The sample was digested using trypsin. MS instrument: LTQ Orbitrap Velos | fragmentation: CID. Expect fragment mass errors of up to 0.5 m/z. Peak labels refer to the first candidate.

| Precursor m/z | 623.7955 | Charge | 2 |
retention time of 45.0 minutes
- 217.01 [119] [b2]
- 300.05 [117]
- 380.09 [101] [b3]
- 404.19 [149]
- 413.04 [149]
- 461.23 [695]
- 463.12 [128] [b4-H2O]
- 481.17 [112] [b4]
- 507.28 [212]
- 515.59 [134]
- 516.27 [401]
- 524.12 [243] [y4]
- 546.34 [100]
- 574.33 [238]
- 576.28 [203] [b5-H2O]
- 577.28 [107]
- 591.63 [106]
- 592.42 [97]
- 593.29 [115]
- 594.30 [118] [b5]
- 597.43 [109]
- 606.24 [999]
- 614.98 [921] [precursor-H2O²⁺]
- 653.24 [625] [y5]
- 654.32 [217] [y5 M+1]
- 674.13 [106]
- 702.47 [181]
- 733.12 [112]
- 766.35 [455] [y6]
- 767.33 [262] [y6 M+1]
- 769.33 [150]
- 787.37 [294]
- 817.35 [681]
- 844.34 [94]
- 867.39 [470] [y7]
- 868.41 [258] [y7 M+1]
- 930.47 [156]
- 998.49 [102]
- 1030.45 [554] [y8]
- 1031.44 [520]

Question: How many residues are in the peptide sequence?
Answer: 10 residues long.

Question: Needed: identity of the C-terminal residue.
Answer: Lysine, written K.

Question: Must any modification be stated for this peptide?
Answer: No modification to report.

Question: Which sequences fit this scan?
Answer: TDYTIEYDVK 99%

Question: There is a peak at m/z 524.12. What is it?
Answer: Ion y4 is the peak at m/z 524.12: the last 4 residues (YDVK), charge 1+.